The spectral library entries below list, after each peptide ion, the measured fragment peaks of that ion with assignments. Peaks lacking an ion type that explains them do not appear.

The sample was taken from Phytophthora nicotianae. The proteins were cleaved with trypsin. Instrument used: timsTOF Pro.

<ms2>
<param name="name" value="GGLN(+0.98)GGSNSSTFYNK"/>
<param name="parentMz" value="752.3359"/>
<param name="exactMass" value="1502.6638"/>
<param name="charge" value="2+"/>
<mzs>261.160 424.217 526.226 571.285 638.775 641.254 658.275 672.338 727.292 745.315 759.362 814.322 832.346 846.396 960.440 1047.477 1080.466 1104.497 1161.518 1225.520 1243.532 1258.520 1276.549 1371.620 1389.634 1503.672</mzs>
<intensities>1.90 4.26 1.26 5.54 1.21 1.30 2.49 6.43 1.33 3.77 6.61 1.39 1.92 6.89 9.06 9.46 2.54 11.02 20.96 2.42 1.49 2.58 7.37 2.07 10.06 100.00</intensities>
<annotation>"y2" "y3" "b7-18" "y4" "y12^2" "b8-17" "b8" "y5" "b9-18" "b9" "y6" "b10-18" "b10" "y7" "y8" "y9" "b12" "y10" "y11" "b13-18" "b13" "y12-18" "y12" "y13-18" "y13" "precursor"</annotation>
</ms2>
How sure: 0.99

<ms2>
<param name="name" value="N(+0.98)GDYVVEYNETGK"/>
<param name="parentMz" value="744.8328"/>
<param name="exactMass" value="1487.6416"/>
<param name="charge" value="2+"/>
<mzs>288.088 423.151 451.153 522.224 548.272 550.214 649.289 711.329 778.325 840.382 939.445 1020.508 1038.511 1201.581 1268.495</mzs>
<intensities>7.78 5.67 16.41 14.42 4.53 36.79 18.82 19.21 10.88 33.67 100.00 4.63 32.84 4.90 3.11</intensities>
<annotation>"b3" "a4" "b4" "a5" "y5" "b5" "b6" "y6" "b7" "y7" "y8" "y9-18" "y9" "y10" "b11-17"</annotation>
</ms2>
How sure: 0.98